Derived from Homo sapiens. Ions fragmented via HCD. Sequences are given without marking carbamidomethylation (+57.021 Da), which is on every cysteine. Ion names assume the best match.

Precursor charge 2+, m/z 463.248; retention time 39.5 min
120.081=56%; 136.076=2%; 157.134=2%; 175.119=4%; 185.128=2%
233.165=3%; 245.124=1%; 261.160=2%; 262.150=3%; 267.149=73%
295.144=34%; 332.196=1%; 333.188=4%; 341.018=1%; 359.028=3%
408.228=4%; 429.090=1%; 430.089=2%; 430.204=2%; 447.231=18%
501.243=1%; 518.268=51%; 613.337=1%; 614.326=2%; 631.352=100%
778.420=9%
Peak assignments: imm(F) at 120.081 | int LA-CO at 157.134 | y1 at 175.119 | int LA at 185.128 | int FL-CO at 233.165 | y2-NH3 at 245.124 | int FL at 261.160 | y2 at 262.150 | a2 at 267.149 | b2 at 295.144 | int FLA at 332.196 | y3 at 333.188 | b3 at 408.228 | y4-NH3 at 430.204 | y4 at 447.231 | y5-NH3 at 501.243 | y5 at 518.268 | y6-H2O at 613.337 | y6-NH3 at 614.326 | y6 at 631.352 | y7 at 778.420
Interpretation: FFLANASR [almost certain, 99%]
Modifications: none | Elemental formula: C43H64N12O11 | Theoretical neutral mass: 924.4818 Da | Explained intensity: 98% | Bonds covered: 7 of 7 | Protein: Calpain-1 catalytic subunit (CAPN1, P07384) | Location: 464-471 | Observed mass: 924.481 Da | Order not fixed by the main ion series: none